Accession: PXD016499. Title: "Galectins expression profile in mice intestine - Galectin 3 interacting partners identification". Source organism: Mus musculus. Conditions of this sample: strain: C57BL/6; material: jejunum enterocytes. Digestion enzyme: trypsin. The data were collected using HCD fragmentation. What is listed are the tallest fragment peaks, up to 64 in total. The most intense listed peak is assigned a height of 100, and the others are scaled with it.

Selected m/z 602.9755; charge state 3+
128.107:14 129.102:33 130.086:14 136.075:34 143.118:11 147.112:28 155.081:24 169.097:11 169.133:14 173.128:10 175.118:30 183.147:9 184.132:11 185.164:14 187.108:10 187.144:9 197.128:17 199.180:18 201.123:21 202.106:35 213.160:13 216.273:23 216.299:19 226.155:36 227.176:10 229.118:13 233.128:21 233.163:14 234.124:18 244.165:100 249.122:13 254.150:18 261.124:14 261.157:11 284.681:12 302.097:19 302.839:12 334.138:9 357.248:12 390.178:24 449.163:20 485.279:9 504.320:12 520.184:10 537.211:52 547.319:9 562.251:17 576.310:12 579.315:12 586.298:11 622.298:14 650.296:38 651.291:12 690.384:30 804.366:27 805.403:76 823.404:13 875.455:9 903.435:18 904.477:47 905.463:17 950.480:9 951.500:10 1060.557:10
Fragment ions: 244.17 -> y2, 805.40 -> y7, 537.21 -> b4, 904.48 -> y8, 650.30 -> b5, 226.16 -> y2-H2O, 129.10 -> y1-H2O, 690.38 -> y6, 147.11 -> y1, 804.37 -> b7, 155.08 -> internal PG, 390.18 -> b3, 449.16 -> internal DGEF, 302.10 -> internal DGE, 254.15 -> internal PGV, 234.12 -> a2, 903.44 -> b8, 622.30 -> a5, 130.09 -> y1-NH3, 233.16 -> internal FL-CO, 261.12 -> internal M[Oxidation]I, 579.32 -> y11²⁺, 357.25 -> y3, 504.32 -> y4, 586.30 -> b5-CH4SO, 261.16 -> internal FL, 520.18 -> b4-NH3, 1060.56 -> y10, 334.14 -> internal GEF
Potential peptides:
* NFQM[Oxidation]IPGVVDGEFLPK (prob. 99%)
Modifications: oxidation on M4
Monoisotopic mass: 1805.9022 Da
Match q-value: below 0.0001
Taxon: Mus musculus